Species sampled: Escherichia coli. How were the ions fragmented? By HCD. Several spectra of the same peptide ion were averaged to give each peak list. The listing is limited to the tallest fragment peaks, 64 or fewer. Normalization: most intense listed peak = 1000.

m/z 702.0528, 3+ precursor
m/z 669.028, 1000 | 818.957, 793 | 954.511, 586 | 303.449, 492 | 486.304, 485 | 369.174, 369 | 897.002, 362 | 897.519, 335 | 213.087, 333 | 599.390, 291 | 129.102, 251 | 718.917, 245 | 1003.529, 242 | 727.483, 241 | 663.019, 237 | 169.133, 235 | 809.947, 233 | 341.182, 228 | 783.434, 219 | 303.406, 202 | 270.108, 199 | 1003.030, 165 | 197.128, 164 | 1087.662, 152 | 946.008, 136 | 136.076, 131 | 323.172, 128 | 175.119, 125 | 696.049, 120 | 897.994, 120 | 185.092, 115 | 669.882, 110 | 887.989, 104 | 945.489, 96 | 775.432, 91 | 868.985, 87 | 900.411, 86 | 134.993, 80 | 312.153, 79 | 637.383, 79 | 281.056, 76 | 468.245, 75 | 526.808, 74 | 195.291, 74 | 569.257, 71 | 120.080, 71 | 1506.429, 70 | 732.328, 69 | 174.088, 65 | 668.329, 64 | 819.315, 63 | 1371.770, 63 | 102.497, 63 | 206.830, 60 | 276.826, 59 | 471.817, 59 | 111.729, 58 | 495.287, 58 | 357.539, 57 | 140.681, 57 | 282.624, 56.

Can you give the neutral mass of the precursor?
Neutral mass = 3 × (m/z − 1.00728) = 2103.137 Da.

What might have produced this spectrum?
VPDGVAEYSVW[+3.9949]GLKLPTLR
How sure: 99%

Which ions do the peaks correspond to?
669.028	y18+++
818.957	y14++
954.511	y17++
486.304	y4
369.174	b4
897.002	y16++
897.519	y16++ M+1
213.087	int(PD)
599.390	y5
718.917	y12++
1003.529	y18++ M+1
727.483	y6
169.133	a2
341.182	a4
783.434	y13++
270.108	int(PDG)
1003.030	y18++
197.128	b2
1087.662	y9
946.008	y17-NH3++
136.076	immonium Y
175.119	y1
696.049	parent-H2O+++
185.092	int(PD-CO)
887.989	y16-H2O++
900.411	b9-H2O
312.153	b3
637.383	y11++
468.245	b5
569.257	int(PDGVAE)
668.329	b7